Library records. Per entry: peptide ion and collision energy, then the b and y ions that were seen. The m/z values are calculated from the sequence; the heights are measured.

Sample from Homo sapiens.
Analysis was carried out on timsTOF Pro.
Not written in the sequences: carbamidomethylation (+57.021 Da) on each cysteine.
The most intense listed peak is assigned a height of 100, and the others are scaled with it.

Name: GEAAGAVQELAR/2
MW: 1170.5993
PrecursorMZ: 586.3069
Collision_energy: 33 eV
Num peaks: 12
258.108 53 b3
359.240 56 y3
457.204 88 b6
488.283 60 y4
556.273 64 b7
616.341 84 y5
715.410 100 y6
786.447 60 y7
843.468 80 y8
914.505 90 y9
926.458 54 b10
985.543 49 y10

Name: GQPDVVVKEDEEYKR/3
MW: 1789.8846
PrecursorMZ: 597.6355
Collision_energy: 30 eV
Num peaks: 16
466.277 54 y3
548.767 39 y8++
595.320 84 y4
598.301 34 y9++
598.793 58 b11++
647.836 48 y10++
697.370 65 y11++
724.362 4 y5
754.883 93 y12++
803.410 100 y13++
839.389 29 y6
968.432 80 y7
1096.527 10 y8
1195.595 27 y9
1196.579 26 b11
1294.664 20 y10

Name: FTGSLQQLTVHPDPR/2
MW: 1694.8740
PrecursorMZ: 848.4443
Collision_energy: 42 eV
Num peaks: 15
272.172 100 y2
393.177 52 b4
484.251 68 y4
621.310 52 y5
634.320 58 b6
720.379 65 y6
762.378 28 b7
821.426 63 y7
875.462 87 b8
934.510 31 y8
1062.569 24 y9
1190.628 47 y10
1212.637 19 b11
1303.712 6 y11
1424.717 32 b13

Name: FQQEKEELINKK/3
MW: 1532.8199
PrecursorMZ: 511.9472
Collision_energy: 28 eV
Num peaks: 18
276.134 55 b2
389.251 38 y3
437.256 61 y7++
502.335 84 y4
533.235 52 b4
565.824 44 y9++
615.419 68 y5
629.854 54 y10++
693.883 100 y11++
694.364 76 b11++
744.461 70 y6
790.373 68 b6
873.504 58 y7
919.416 29 b7
1001.599 46 y8
1032.500 75 b8
1130.642 41 y9
1258.700 39 y10

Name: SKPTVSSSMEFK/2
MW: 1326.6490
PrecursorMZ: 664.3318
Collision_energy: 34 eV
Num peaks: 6
554.264 29 y4
641.296 100 y5
815.360 61 y7
914.429 65 y8
1015.477 80 y9
1112.529 54 y10

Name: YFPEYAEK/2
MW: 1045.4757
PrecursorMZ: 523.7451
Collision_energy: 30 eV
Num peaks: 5
311.139 65 b2
347.193 92 y3
510.256 76 y4
639.298 96 y5
736.351 100 y6

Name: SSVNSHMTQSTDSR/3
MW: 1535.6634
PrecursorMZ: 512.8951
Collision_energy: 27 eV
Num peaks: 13
262.151 74 y2
377.178 60 y3
478.226 23 y4
531.735 53 y9++
565.258 24 y5
612.274 40 b6
632.273 100 y11++
638.267 67 b12++
681.807 87 y12++
693.316 67 y6
725.323 50 y13++
794.364 22 y7
925.404 44 y8